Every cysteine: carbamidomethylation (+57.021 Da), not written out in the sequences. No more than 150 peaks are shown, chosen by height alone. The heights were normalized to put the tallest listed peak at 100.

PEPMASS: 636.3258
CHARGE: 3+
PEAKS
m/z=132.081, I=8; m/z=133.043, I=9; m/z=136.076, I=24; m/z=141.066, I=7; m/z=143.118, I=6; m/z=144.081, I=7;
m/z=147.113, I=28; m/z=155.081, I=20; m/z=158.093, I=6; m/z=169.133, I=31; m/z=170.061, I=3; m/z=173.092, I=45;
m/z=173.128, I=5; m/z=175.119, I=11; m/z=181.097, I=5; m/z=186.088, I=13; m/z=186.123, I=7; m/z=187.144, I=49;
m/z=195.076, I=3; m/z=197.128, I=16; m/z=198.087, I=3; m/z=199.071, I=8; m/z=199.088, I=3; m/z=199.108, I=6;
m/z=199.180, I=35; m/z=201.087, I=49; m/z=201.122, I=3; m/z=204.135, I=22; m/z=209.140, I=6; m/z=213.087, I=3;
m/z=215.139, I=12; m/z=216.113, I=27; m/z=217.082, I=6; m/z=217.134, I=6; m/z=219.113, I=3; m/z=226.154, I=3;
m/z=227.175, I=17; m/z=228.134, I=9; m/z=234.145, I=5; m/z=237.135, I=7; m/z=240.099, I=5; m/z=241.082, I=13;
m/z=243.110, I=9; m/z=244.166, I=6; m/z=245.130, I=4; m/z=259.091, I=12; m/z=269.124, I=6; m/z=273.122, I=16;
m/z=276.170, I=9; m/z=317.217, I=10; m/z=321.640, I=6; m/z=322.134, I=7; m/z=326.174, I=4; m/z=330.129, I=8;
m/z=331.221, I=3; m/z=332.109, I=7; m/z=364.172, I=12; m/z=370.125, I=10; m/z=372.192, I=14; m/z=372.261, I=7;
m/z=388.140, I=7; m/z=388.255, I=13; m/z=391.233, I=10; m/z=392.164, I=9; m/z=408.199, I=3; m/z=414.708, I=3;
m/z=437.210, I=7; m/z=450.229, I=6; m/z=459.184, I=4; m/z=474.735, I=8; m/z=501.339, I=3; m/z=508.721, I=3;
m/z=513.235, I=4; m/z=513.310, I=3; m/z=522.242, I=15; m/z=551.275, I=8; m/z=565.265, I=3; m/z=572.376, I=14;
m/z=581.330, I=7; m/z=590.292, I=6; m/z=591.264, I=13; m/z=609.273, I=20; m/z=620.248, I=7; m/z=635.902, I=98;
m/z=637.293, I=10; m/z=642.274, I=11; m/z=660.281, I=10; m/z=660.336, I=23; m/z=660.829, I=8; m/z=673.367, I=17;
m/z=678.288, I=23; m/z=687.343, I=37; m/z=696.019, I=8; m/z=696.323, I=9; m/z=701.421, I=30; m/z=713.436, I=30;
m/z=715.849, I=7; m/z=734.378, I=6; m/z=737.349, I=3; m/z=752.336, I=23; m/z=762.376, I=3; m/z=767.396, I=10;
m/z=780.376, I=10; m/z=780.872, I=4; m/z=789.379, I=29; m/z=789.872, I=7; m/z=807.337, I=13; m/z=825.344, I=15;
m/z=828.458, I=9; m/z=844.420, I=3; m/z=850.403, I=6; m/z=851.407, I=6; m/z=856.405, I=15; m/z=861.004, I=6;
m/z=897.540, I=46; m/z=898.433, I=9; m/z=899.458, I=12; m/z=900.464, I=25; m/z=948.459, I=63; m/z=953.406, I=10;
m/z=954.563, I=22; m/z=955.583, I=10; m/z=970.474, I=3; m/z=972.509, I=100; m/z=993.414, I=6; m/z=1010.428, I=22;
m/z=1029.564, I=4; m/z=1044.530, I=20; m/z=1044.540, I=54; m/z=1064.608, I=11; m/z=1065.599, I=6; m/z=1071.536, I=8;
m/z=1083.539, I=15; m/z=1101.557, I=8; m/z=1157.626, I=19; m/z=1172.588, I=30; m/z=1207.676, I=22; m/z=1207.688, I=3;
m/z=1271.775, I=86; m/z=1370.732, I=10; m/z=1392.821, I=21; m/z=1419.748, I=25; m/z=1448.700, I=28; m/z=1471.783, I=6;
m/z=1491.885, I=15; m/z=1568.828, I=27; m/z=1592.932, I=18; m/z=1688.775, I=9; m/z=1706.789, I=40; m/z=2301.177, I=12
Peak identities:
- y1, 147.113
- y2, 204.135
- y3, 317.217
- y4, 388.255
- y5, 501.339
- y6, 572.376
- y7, 701.421
- y9, 897.540
- y10, 954.563
- b2, 237.135
- b4, 408.199
- b5, 522.242
- b6, 609.273
- b8, 825.344
- b9, 953.406
- b10, 1010.428
- y2-H2O, 186.123
- y11-H2O, 1064.608
- b6-H2O, 591.264
- b7-H2O, 678.288
- b8-H2O, 807.337
- a2, 209.140
Match: HVNGNSSEQGPVEAIAIGK
Probability: 99%
Formula: C80H131N25O29
Calculated mass: 1905.9545 Da
Precursor mass error: +0.6 ppm
Backbone bonds with an ion: 14 of 18
Protein: Ammonium transporter (NEMVEDRAFT_v1g158535, A7RH04)
Protein positions: 461-479
Species: Nematostella vectensis
Neutral mass: 1905.956 Da
Stretches of unproven order: H1-V2, N3-G4, S7-E8, P11-V12

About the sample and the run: The sample was obtained from Nematostella vectensis. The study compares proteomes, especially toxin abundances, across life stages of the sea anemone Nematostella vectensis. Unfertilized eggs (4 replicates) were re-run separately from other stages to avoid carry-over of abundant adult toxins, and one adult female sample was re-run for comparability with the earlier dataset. Digestion was done with trypsin. The instrument was Q Exactive. Where isotope peaks gave a fragment's charge, it was converted to its singly charged m/z.